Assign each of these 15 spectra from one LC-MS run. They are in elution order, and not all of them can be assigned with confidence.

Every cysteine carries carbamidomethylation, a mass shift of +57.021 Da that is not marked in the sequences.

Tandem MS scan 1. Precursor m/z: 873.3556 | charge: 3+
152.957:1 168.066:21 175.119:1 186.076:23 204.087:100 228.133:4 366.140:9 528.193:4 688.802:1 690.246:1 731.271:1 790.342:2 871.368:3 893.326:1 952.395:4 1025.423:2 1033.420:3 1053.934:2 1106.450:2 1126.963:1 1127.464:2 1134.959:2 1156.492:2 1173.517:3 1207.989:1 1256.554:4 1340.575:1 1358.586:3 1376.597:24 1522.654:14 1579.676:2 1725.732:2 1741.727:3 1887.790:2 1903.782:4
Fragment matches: no ion series assigned
Likeliest peptide: none found

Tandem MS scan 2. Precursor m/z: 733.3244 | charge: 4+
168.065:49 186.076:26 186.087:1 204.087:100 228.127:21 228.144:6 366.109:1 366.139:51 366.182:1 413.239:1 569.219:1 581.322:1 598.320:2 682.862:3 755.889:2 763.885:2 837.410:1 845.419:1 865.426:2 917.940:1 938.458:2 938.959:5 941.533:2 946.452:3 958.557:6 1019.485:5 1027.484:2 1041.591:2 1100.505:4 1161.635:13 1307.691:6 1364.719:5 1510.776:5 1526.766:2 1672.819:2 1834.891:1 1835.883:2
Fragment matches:
- b4, 413.239
- b6 +AN, 598.320
- HexNAc-2H2O, 168.065
- HexNAc-H2O, 186.076
- HexNAc, 204.087
- HexHexNAc, 366.139
- Y1++, 581.322
- Y2++, 682.862
- Y2+Fuc++, 755.889
- Y3++, 763.885
- Y0, 958.557
- Y1, 1161.635
- Y1+Fuc, 1307.691
- Y2, 1364.719
- Y2+Fuc, 1510.776
- Y3, 1526.766
- AN internal, 186.087
Likeliest peptide: TPLTAN[+1971.7189]ITK (strong, 90%)

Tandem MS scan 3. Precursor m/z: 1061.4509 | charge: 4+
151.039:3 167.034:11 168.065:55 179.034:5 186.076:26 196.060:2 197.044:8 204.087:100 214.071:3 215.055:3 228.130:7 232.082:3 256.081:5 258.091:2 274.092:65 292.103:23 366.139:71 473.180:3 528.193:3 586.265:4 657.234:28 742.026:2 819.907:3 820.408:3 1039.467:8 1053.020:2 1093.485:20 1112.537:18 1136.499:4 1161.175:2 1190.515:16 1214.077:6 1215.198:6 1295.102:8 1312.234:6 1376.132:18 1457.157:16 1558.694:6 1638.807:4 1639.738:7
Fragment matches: no ion series assigned
Likeliest peptide: unidentified

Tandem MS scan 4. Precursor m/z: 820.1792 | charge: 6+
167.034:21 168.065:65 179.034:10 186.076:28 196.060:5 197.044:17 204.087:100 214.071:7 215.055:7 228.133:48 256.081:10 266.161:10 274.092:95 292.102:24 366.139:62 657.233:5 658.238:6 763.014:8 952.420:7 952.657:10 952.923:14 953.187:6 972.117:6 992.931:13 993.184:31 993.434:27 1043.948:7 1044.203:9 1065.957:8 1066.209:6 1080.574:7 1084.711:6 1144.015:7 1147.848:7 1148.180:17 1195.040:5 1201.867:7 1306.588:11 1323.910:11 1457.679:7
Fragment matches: no ion series assigned
Likeliest peptide: not identified

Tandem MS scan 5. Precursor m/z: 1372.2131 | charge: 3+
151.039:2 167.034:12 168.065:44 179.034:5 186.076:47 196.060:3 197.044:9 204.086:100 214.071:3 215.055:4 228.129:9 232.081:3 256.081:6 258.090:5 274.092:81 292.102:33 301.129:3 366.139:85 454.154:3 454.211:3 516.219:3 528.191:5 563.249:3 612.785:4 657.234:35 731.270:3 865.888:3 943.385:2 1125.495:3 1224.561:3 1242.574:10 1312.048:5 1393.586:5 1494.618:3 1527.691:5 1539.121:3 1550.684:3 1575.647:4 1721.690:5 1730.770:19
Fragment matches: no ion series assigned
Likeliest peptide: no reliable match

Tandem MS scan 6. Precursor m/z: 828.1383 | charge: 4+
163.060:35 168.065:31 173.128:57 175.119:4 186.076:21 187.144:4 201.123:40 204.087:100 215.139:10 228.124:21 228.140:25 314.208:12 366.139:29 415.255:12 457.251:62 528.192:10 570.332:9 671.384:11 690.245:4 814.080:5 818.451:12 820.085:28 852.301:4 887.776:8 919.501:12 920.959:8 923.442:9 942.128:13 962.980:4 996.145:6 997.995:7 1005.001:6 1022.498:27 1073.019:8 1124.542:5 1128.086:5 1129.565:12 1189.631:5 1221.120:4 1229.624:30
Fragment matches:
- y1 +R, 175.119
- y4 +PAN, 457.251
- y5 +I, 570.332
- y6 +T, 671.384
- y7 +F, 818.451
- y8 +T, 919.501
- y11 +GNV, 1189.631
- y17++, 920.959
- b2 +TV, 201.123
- b3 +L, 314.208
- b4 +T, 415.255
- a2, 173.128
- HexNAc-2H2O, 168.065
- HexNAc-H2O, 186.076
- HexNAc, 204.087
- HexHexNAc, 366.139
- Hex2HexNAc, 528.192
- Y1+++, 820.085
- Y2+++, 887.776
- Y0++, 1128.086
- Y1++, 1229.624
- LT-CO internal, 187.144
- LT internal, 215.139
Likeliest peptide: TVLTPATNHMGN[+1054.3700]VTFTIPANR (strong, 90%)

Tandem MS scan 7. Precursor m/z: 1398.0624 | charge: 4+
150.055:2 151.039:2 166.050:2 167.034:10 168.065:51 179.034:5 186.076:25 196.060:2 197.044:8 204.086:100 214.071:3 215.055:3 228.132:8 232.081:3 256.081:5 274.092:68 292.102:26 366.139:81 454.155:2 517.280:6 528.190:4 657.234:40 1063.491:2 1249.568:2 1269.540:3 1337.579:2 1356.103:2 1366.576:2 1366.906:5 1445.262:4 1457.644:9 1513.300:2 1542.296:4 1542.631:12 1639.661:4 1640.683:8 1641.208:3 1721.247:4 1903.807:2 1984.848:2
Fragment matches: no ion series assigned
Likeliest peptide: unidentified

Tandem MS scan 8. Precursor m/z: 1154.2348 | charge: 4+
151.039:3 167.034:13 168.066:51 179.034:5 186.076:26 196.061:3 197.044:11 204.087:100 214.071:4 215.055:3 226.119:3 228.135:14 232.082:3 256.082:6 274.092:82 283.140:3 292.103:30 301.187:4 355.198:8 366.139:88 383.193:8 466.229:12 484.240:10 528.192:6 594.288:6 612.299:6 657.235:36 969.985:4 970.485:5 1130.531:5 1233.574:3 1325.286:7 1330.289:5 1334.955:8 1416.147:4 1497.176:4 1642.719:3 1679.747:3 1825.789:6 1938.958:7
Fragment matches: no ion series assigned
Likeliest peptide: none found

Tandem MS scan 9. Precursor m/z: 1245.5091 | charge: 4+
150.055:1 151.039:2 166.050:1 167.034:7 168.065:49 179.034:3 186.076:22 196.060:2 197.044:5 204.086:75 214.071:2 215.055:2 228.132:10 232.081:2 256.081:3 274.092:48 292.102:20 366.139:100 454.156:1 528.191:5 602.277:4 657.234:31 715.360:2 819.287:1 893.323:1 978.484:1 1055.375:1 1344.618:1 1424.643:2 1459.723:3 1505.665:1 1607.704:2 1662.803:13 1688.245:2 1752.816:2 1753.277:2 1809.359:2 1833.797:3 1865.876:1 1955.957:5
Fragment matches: no ion series assigned
Likeliest peptide: unknown

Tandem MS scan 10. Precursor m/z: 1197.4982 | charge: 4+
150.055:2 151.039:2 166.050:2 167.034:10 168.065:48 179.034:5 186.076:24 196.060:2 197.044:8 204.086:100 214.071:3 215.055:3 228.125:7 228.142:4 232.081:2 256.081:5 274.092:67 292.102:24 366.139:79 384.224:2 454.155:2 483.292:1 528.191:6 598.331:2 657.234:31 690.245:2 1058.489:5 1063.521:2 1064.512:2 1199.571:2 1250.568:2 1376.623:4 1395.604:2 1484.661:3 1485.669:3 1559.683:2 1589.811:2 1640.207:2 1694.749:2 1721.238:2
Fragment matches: no ion series assigned
Likeliest peptide: no peptide assigned

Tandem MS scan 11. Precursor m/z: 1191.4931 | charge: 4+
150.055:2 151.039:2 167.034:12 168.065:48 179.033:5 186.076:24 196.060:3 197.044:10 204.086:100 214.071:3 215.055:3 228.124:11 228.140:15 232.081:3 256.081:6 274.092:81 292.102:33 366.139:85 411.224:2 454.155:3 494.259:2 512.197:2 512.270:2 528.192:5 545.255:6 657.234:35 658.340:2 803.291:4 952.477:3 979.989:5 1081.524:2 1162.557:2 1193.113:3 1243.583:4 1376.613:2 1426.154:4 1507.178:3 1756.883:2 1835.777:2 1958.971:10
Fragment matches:
- y5, 545.255
- y6 +L, 658.340
- y8 +FF, 952.477
- b10-NH3, 1081.524
- HexNAc-2H2O, 168.065
- HexNAc-H2O, 186.076
- HexNAc, 204.086
- NeuAc-H2O, 274.092
- NeuAc, 292.102
- HexHexNAc, 366.139
- HexHexNAcFuc, 512.197
- Hex2HexNAc, 528.192
- HexHexNAcNeuAc, 657.234
- Y1++, 979.989
- Y3++, 1162.557
- Y4++, 1243.583
- Y1, 1958.971
Likeliest peptide: YLGN[+3007.0580]ATAIFFLPDEGK (strong, 90%)

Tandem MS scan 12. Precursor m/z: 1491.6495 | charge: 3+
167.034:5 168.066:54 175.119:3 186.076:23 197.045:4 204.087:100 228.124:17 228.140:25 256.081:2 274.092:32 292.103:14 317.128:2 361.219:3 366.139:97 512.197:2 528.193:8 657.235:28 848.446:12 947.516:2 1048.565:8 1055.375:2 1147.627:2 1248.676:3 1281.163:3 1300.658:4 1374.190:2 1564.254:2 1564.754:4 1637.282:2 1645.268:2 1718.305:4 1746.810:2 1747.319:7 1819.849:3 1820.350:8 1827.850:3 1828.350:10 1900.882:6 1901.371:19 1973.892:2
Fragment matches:
- y1 +R, 175.119
- y3 +SV, 361.219
- y8, 848.446
- y9 +V, 947.516
- y10 +T, 1048.565
- y11 +V, 1147.627
- y12 +T, 1248.676
- b3 +GCV, 317.128
- HexNAc-2H2O, 168.066
- HexNAc-H2O, 186.076
- HexNAc, 204.087
- NeuAc-H2O, 274.092
- NeuAc, 292.103
- HexHexNAc, 366.139
- Hex2HexNAc, 528.193
- HexHexNAcNeuAc, 657.235
- Y1++, 1300.658
- Y4++, 1564.254
- Y5++, 1645.268
- Y4++ isotope, 1564.754
Likeliest peptide: GCVLLSYLNETVTVSASLESVR plus an N-glycan near 2076 Da; its composition is open (strong, 90%)

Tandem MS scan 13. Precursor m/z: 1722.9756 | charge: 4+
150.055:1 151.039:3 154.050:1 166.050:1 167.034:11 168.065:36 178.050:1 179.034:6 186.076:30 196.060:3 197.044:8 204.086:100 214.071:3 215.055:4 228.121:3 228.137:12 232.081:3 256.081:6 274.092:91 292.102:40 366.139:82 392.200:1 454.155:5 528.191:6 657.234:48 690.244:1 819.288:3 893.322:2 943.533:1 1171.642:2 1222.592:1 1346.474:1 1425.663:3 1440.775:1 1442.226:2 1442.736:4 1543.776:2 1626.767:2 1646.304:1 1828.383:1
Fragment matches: no ion series assigned
Likeliest peptide: unknown

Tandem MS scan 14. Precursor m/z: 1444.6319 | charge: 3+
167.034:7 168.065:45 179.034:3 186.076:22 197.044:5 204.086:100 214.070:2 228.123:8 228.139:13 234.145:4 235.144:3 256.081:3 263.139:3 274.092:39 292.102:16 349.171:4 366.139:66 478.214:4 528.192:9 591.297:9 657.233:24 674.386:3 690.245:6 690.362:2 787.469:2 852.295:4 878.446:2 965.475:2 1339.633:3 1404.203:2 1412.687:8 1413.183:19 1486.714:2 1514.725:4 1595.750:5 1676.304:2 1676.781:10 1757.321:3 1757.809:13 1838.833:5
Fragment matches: no ion series assigned
Likeliest peptide: none found

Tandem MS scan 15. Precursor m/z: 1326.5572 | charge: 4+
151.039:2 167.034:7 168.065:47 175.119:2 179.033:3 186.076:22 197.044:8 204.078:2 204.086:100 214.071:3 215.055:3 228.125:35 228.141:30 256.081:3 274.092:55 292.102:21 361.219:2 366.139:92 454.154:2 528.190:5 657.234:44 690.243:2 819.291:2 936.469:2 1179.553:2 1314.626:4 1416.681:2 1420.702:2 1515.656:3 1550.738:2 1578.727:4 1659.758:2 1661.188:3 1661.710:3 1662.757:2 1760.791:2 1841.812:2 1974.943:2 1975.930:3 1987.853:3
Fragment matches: no ion series assigned
Likeliest peptide: no peptide assigned

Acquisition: Proteins digested either in solution (ISD) or by protein aggregation capture (PAC); optional plasma pretreatments coded SMSC and RPR; LC-MS/MS proteomics. Sample details: material: serum. The digest was prepared with trypsin. Fragmentation | HCD.